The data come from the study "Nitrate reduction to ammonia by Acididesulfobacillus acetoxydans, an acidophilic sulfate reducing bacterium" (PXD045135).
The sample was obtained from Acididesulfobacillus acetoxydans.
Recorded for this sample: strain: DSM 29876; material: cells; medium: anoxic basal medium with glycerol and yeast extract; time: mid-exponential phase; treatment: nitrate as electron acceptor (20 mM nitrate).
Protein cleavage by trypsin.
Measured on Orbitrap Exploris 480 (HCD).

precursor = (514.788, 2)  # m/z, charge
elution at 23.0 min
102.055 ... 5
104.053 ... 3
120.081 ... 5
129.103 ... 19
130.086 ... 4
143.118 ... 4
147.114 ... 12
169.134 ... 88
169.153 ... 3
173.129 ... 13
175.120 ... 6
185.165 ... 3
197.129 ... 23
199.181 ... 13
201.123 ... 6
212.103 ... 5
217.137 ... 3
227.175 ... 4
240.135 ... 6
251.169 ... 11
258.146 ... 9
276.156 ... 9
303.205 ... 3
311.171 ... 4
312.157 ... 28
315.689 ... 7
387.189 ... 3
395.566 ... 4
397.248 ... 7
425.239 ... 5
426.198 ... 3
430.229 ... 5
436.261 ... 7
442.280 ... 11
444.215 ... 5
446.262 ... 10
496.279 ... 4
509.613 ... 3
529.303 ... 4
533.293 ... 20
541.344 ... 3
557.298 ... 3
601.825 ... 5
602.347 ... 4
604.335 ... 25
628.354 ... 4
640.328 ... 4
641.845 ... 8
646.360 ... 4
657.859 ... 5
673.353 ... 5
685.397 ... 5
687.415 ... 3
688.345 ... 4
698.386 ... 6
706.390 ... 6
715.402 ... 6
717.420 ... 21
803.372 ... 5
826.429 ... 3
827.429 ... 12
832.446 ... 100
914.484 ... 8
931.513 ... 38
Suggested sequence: PVDLASGIEK
Estimated probability: 99%
Close rivals: none found
Mods: none | Source protein: 2Fe-2S ferredoxin-type iron-sulfur binding domain protein (DEACI_0771, A0A8S0XXD4) | Protein positions: 109-118 | Organism: Acididesulfobacillus acetoxydans | Order not fixed by the main ion series: none
Assignments: y8 (832.446) | a2 (169.134) | y9 (931.513) | b3 (312.157) | y6 (604.335) | b2 (197.129) | y7 (717.420) | y5 (533.293) | y1-H2O (129.103) | y1 (147.114) | y4 (446.262) | y2-H2O (258.146) | y2 (276.156) | y9-NH3 (914.484) | a4 (397.248) | b4 (425.239) | imm(E) (102.055) | b5 (496.279) | y1-NH3 (130.086) | b7 (640.328) | internal-DLAS (387.189)